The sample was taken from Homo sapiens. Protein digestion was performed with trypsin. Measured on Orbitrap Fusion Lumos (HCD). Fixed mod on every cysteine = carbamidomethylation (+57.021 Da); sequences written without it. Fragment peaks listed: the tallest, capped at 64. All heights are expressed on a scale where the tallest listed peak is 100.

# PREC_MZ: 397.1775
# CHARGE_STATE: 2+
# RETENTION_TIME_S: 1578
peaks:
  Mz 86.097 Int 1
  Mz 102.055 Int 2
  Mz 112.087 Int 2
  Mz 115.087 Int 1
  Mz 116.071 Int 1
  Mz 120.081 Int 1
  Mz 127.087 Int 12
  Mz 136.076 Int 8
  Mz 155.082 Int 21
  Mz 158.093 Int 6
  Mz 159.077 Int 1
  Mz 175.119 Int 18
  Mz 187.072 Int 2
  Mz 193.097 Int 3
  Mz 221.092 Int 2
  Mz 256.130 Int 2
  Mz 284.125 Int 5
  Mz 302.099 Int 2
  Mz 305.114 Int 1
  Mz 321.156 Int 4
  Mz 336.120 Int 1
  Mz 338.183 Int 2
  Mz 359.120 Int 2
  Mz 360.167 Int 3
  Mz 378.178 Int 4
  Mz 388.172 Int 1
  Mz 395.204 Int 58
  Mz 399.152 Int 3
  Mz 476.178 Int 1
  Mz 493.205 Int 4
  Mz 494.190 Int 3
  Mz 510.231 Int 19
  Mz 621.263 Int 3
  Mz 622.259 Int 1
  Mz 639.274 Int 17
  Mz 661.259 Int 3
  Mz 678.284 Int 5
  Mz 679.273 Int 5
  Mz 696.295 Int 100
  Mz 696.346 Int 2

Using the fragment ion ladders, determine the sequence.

Neutral mass 792.340 Da (precursor m/z 397.1775, 2+).

Reading the y ions from the C-terminus, with water plus a proton (19.018) as the start:
y1 175.119: +156.101 = R
y2 338.183: +163.064 = Y
y3 395.204: +57.021 = G
y4 510.231: +115.027 = D
y5 639.274: +129.043 = E
y6 696.295: +57.021 = G
The gap from the last y ion to the whole peptide (MH+) is 97.05, which corresponds to P

Reading from the N-terminal end, the b series starts at a proton (1.007):
b2 155.082: +154.075 = a gap that may be G + P (this step gives no order)
b3 284.125: +129.043 = E
b4 399.152: +115.027 = D
Interval from the last b ion to the full peptide (MH+ less H2O): 376.19 = unidentified residues

The matched peptide reads PGEDGYR and has a calculated mass of 792.340 Da.

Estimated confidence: 99%
Ion assignments:
175.119 → y1
338.183 → y2
395.204 → y3
510.231 → y4
639.274 → y5
696.295 → y6
155.082 → b2
284.125 → b3
399.152 → b4
158.093 → y1-NH3
321.156 → y2-NH3
378.178 → y3-NH3
493.205 → y4-NH3
621.263 → y5-H2O
678.284 → y6-H2O
679.273 → y6-NH3
127.087 → a2
256.130 → a3
388.172 → parent-H2O²⁺
159.077 → GE-CO internal
187.072 → GE internal
193.097 → GY-CO internal
221.092 → GY internal
302.099 → GED internal
336.120 → DGY internal
359.120 → GEDG internal
102.055 → imm(E)
112.087 → imm(R-NH3)
136.076 → imm(Y)